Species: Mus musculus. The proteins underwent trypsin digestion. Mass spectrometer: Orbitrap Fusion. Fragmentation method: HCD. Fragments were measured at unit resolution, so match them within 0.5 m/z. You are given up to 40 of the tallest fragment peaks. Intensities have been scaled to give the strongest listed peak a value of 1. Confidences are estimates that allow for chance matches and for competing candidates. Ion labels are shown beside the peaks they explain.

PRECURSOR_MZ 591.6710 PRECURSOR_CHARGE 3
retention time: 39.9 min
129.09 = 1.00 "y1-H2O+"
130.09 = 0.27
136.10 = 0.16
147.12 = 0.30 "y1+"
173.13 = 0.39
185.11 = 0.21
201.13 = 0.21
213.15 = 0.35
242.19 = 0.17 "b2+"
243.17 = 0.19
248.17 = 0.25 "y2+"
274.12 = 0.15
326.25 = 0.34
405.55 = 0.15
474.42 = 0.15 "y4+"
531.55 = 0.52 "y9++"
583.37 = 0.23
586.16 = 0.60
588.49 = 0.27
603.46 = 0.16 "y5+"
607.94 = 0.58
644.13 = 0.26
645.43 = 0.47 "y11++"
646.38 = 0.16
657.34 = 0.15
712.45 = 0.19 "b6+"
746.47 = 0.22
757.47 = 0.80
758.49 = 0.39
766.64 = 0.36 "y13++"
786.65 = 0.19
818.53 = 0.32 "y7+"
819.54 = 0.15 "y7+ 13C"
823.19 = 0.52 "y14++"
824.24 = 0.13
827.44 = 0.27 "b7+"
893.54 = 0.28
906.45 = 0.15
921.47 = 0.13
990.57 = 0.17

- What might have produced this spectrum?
  KLEILDDKSQELLTK
Conf.: firm

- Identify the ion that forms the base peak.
  m/z 129.09 is labelled y1-H2O+, which refers to the last residue (K), charge 1+ after loss of water.

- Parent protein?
  Mcf.2 transforming sequence (Mcf2, Q8BLE2), residues 363 to 377.

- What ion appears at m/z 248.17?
  The peak at m/z 248.17 is y2+: the last 2 residues (TK), charge 1+.